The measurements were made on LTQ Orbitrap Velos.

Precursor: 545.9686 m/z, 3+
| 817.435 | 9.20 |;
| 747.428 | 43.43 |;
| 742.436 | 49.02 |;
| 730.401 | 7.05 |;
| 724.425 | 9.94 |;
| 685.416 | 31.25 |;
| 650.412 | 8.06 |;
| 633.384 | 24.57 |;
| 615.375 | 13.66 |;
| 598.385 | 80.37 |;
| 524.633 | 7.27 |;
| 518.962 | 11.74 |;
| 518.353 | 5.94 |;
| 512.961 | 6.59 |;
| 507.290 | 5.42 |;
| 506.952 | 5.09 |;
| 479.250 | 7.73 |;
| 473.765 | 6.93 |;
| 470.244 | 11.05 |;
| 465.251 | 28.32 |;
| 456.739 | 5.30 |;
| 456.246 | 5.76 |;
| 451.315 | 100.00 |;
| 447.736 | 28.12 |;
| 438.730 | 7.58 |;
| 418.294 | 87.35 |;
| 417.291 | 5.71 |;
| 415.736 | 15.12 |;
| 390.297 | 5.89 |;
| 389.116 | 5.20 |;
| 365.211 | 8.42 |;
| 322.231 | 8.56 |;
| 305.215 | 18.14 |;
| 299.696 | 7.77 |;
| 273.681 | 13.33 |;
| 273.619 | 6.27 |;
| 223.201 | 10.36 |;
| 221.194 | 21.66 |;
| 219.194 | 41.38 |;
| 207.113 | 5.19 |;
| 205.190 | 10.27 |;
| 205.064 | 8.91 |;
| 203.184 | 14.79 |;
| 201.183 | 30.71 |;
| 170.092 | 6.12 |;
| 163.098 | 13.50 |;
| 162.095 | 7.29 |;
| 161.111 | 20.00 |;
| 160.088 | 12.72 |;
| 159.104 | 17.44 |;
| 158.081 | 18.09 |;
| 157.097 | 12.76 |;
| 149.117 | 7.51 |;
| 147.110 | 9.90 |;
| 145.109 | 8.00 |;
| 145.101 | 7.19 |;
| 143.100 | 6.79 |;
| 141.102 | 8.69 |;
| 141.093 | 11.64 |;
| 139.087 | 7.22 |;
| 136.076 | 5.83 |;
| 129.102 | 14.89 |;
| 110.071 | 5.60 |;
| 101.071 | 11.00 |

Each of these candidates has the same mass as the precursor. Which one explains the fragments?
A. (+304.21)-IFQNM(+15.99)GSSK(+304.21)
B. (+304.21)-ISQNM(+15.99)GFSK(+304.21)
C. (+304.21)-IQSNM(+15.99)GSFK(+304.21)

Selected: C, (+304.21)-IQSNM(+15.99)GSFK(+304.21). Matched b and y fragment ions: 2 for A, 6 for B and 8 for C.

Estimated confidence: 0.99
Annotated peaks: y(1) +K(+304.21) (451.315), y(2) +F (598.385), y(2)(2+) (299.696), y(3) +S (685.416), y(4) +G (742.436), b(1) +(+304.21)-I (418.294), b(3) +QS (633.384), b(4) +N (747.428), y(4)-H2O (724.425), b(3)-H2O (615.375), b(4)-NH3 (730.401), a(1) (390.297), a(2) (518.353), precursor-CH4SO(3+) (524.633), int(M(+15.99)G) (205.064), imm(Q) (101.071), cleaved tag (305.215)